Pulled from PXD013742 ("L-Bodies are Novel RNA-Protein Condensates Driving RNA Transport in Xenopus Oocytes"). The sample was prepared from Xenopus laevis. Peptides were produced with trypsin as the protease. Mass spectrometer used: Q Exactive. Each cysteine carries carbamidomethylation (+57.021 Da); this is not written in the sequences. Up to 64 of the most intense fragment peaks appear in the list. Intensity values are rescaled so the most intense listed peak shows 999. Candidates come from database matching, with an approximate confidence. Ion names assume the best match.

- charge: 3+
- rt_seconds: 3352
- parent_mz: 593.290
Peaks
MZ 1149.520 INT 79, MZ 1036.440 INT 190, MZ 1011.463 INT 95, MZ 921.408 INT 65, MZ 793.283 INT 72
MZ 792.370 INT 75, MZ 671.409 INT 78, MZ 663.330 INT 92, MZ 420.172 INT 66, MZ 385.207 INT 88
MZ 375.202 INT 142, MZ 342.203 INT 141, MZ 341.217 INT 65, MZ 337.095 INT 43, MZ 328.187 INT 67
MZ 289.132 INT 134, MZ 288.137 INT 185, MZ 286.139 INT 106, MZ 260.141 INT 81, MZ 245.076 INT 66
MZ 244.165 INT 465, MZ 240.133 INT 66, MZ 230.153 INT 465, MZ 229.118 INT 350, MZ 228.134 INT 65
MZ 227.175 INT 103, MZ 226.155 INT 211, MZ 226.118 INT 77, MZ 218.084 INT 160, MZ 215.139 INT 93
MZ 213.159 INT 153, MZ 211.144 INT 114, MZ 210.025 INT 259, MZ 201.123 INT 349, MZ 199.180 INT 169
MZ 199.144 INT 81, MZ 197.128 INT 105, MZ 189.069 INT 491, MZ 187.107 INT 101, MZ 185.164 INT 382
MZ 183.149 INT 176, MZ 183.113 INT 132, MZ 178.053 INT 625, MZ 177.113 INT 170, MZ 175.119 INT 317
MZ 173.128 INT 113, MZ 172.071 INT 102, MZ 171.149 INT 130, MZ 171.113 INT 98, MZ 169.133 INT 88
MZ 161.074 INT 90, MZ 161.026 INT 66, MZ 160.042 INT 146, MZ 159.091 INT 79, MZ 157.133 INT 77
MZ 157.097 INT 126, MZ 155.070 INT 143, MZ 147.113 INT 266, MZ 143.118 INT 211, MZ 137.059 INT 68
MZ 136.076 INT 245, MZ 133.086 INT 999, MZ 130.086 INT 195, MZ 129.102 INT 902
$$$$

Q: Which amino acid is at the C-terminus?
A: K = lysine.

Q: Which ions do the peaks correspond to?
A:
147.113: y(1) +K
244.165: y(2) +P
375.202: y(3) +M
663.330: y(5) +CK
792.370: y(6) +E
921.408: y(7) +E
1036.440: y(8) +D
1149.520: y(9) +L
189.069: b(2) +MG
288.137: b(3) +V
129.102: y(1)-H2O
130.086: y(1)-NH3
226.155: y(2)-H2O
161.074: a(2)
260.141: a(3)
328.187: int(VLD)
342.203: int(LDL)
385.207: int(GVLD)
420.172: int(CKM)

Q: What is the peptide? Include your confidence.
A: MGVLDLLDEECKMPK - very high, 99%

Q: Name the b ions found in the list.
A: b2 and b3.